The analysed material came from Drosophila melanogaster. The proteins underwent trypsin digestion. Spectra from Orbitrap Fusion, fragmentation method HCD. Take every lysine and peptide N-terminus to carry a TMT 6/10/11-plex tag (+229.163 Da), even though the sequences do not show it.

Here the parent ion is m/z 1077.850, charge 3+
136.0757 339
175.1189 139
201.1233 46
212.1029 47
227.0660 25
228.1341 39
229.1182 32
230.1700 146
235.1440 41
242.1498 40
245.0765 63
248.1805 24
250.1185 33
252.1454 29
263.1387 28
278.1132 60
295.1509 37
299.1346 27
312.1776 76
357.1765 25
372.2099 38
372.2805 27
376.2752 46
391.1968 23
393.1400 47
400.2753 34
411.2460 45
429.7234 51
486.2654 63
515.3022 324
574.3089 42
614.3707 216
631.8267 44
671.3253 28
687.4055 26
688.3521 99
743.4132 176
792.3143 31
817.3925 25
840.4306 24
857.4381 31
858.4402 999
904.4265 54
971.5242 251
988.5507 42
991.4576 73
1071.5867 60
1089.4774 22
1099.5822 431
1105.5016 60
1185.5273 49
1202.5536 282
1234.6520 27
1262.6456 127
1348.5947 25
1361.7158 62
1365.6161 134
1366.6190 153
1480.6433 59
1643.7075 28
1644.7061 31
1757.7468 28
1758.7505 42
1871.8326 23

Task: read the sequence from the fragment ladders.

The precursor at m/z 1077.850, charge 3+, has a neutral mass of 3230.528 Da.

y series, read from the C-terminus, starting from water plus a proton (19.018):
y1 175.1189: +156.1011 = R
y2 312.1776: +137.0587 = H
y3 411.2460: +99.0684 = V
y4 574.3089: +163.0629 = Y
y5 688.3521: +114.0432 = N
y6 817.3925: +129.0404 = E
y7 904.4265: +87.0340 = S
y8 991.4576: +87.0311 = S
y9 1105.5016: +114.0440 = N
y10 1202.5536: +97.0520 = P
y11 1365.6161: +163.0625 = Y
y12 1480.6433: +115.0272 = D
y13 1643.7075: +163.0642 = Y
y14 1757.7468: +114.0393 = N
Going from the last y ion to the whole peptide (MH+): 1473.79 = residues not identified by this step

Beginning at a proton (1.007), read the b ions from the N-terminus:
b2 400.2753: +399.2680 = perhaps A + V, or G + L/I, after taking off the terminal +229.16 (order unknown)
b3 515.3022: +115.0269 = D
b4 614.3707: +99.0685 = V
b5 743.4132: +129.0425 = E
b6 858.4402: +115.0270 = D
b7 971.5242: +113.0840 = L/I
b8 1099.5822: +128.0580 = Q
b9 1262.6456: +163.0634 = Y
b10 1361.7158: +99.0702 = V

b 1361.7158 plus y 1757.7468 differs from the neutral mass plus two protons by 113.08 = L/I

So far the sequence reads [gap 399.2680]DVEDLQYVLNYDYPNSSENYVHR, with masses in place of the unread parts. Mass does not tell L from I, so L stands for either.

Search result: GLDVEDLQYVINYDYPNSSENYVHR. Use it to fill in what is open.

399.2680 = [TMT6plex]-GL (calculated 399.268)
The peptide's calculated mass is 3230.536 Da.

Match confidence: 99%
Assignments:
  136.08 imm Y
  175.12 y1
  201.12 int. LD-CO
  212.10 int. PN
  227.07 int. ED-H2O
  228.13 int. IN
  229.12 int. LD
  230.17 whole tag
  235.14 int. YV-CO
  242.15 int. LQ
  245.08 int. ED
  250.12 int. NY-CO
  263.14 int. YV
  278.11 int. NY
  295.15 y2-NH3
  299.13 int. PNS
  312.18 y2
  357.18 int. DLQ
  372.28 a2
  391.20 int. QYV
  393.14 int. NYD
  400.28 b2
  411.25 y3
  515.30 b3
  574.31 y4
  614.37 b4
  671.33 y5-NH3
  688.35 y5
  743.41 b5
  817.39 y6
  840.43 b6-H2O
  858.44 b6
  904.43 y7
  971.52 b7
  991.46 y8
  1071.59 a8
  1099.58 b8
  1105.50 y9
  1185.53 y10-NH3
  1202.55 y10
  1234.65 a9
  1262.65 b9
  1348.59 y11-NH3
  1361.72 b10
  1365.62 y11
  1366.62 y11 iso1
  1480.64 y12
  1643.71 y13
  1644.71 y13 iso1
  1757.75 y14
  1758.75 y14 iso1